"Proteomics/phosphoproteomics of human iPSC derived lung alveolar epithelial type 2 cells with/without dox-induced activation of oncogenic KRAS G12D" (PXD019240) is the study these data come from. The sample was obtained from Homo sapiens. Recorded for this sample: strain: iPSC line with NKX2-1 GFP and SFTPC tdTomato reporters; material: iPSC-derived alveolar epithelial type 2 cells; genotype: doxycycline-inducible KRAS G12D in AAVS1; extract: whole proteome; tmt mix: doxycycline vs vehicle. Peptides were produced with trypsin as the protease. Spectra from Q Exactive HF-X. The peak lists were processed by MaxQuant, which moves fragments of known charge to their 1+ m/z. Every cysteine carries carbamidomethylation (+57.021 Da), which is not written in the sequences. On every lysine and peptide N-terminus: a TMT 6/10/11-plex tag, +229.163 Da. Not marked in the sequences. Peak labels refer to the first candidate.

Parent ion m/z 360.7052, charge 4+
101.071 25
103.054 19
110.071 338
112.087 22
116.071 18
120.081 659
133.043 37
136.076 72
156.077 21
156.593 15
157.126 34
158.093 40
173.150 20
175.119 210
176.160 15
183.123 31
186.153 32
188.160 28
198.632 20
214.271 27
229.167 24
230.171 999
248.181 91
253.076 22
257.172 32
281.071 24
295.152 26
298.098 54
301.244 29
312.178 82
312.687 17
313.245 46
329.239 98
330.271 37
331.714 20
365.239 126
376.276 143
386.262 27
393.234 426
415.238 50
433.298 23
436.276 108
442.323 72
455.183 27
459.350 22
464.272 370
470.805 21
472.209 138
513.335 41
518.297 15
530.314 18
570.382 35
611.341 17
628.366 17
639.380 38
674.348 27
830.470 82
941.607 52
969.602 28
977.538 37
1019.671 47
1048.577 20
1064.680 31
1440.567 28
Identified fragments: 175.119 y1, 312.178 y2, 156.593 y2^2+, 472.209 y3, 415.238 y4^2+, 393.234 b1, 464.272 b2, 611.341 b3, 158.093 y1-NH3, 295.152 y2-NH3, 455.183 y3-NH3, 365.239 a1, 436.276 a2, 298.098 int. CH, 518.297 int. KC, 110.071 immonium H, 112.087 immonium R-NH3, 120.081 immonium F, 133.043 immonium C(cam), 136.076 immonium Y, 230.171 tag ion
Candidates, best first:
- YAFKCHR (99%)
Molecular formula: C60[13C]8H104N16[15N]2O14S
Monoisotopic mass: 1438.7909 Da
Precursor error: +0.5 ppm
Backbone bonds with an ion: 6 of 6
Protein match: Mitotic checkpoint protein BUB3 (BUB3, O43684)
Protein's organism: Homo sapiens
Observed mass: 1438.792 Da